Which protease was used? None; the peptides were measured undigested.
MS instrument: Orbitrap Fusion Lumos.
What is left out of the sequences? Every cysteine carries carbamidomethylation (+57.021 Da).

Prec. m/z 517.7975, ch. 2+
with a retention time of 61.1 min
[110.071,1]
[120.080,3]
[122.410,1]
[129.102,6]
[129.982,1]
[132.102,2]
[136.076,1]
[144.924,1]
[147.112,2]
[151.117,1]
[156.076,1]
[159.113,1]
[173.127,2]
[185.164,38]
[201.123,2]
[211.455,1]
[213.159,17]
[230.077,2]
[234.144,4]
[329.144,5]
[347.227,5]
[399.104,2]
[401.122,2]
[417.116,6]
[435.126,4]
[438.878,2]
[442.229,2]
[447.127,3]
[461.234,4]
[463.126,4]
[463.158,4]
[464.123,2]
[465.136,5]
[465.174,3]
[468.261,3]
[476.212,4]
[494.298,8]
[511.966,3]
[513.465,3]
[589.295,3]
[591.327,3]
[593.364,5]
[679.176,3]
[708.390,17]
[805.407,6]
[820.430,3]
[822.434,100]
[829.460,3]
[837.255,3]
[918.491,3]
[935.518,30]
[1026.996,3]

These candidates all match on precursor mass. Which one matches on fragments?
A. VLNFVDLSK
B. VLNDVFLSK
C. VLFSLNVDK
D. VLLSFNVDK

Answer: B
Matched b and y ions: 8 for A, 11 for B, 5 for C and 5 for D.

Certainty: 0.99
Annotated peaks: 120.08 is imm(F), 129.10 is y1-H2O, 147.11 is y1, 173.13 is internal LS-CO, 185.16 is a2, 201.12 is internal LS, 213.16 is b2, 230.08 is internal ND, 234.14 is y2, 329.14 is internal NDV, 347.23 is y3, 442.23 is b4, 468.26 is y8 2+, 476.21 is internal NDVF, 494.30 is y4, 593.36 is y5, 708.39 is y6, 805.41 is y7-NH3, 822.43 is y7, 918.49 is y8-NH3, 935.52 is y8